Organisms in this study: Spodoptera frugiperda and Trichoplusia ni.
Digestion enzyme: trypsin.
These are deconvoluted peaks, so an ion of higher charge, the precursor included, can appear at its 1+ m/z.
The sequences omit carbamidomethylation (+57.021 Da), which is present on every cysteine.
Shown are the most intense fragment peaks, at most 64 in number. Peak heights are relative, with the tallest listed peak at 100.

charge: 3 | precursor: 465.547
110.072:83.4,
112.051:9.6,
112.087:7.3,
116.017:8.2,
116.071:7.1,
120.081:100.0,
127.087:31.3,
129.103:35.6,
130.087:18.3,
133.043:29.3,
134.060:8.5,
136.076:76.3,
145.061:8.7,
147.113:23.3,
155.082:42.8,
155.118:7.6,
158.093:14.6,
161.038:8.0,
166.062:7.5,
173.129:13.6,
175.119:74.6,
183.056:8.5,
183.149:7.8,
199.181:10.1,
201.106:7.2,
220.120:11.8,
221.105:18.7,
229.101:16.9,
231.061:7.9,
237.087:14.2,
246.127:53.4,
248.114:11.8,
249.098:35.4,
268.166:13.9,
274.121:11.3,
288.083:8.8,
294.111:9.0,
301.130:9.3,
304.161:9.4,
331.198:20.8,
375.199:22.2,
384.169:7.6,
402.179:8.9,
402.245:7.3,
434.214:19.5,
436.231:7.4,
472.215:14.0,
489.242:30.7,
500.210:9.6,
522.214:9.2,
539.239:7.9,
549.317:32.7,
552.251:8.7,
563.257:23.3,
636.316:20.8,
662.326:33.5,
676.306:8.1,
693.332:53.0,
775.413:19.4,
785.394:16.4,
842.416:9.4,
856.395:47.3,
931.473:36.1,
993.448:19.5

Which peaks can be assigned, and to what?
immonium H at 110.072; immonium R-17 at 112.087; immonium F at 120.081; a1 at 133.043; immonium Y at 136.076; y1-17 at 158.093; y1 at 175.119; a2 at 246.127; b2 at 274.121; internal HY at 301.130; y2 at 304.161; y3 at 375.199; b3-18 at 384.169; b3 at 402.179; y4-17 at 472.215; y4 at 489.242; b4-17 at 522.214; b4 at 539.239; y9-18^2 at 552.251; y5 at 636.316; y6-17 at 676.306; y6 at 693.332; y7 at 856.395; y8 at 993.448

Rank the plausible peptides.
CLQHYGFNAER - 99%

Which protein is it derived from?
Activating signal cointegrator 1 complex subunit 2 (LOC118272017, A0A9R0D8A3, Spodoptera frugiperda), residues 481 to 491 (shared; other genes: 2).

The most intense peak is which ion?
The identity of the m/z 120.081 peak is immonium F: the immonium ion of phenylalanine.

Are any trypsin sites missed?
Zero.

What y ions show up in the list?
y1, y2, y3, y4, y5, y6, y7 and y8.